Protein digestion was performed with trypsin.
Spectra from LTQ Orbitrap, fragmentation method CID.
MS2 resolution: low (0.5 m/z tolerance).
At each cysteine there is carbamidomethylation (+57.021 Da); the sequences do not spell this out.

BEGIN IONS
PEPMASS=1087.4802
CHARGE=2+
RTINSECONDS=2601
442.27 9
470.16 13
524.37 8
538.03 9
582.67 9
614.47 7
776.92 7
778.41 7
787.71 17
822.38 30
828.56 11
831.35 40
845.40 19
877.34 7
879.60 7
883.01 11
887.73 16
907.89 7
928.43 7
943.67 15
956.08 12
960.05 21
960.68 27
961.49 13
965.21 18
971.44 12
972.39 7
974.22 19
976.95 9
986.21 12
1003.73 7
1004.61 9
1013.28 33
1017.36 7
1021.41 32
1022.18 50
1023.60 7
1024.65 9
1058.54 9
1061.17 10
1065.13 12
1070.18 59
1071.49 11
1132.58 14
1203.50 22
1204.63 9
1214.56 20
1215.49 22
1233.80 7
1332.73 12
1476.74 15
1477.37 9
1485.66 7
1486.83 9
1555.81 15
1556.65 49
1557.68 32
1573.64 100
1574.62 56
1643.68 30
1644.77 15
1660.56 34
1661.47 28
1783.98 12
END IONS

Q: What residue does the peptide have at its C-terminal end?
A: Residue: asparagine (N).

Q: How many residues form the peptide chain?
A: Peptide length = 22 residues.

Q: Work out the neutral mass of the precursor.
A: 2172.946 Da, from (m/z − 1.00728) × 2.

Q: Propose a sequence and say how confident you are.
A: LDGDISPGSEAGDDRPAESTAN
Confidence: 0.99

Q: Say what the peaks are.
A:
778.41	y16-H2O 2+
787.71	y16 2+
831.35	y17 2+
845.40	y8
887.73	y18 2+
971.44	b10
972.39	b10 isotope
1021.41	b21 2+
1058.54	y10-NH3
1071.49	a12
1132.58	y11
1203.50	y12
1204.63	y12 isotope
1214.56	b13
1332.73	y13
1476.74	y15
1485.66	b15
1556.65	y16-NH3
1557.68	y16-NH3 isotope
1573.64	y16
1574.62	y16 isotope
1643.68	y17-NH3
1644.77	y17-NH3 isotope
1660.56	y17
1661.47	y17 isotope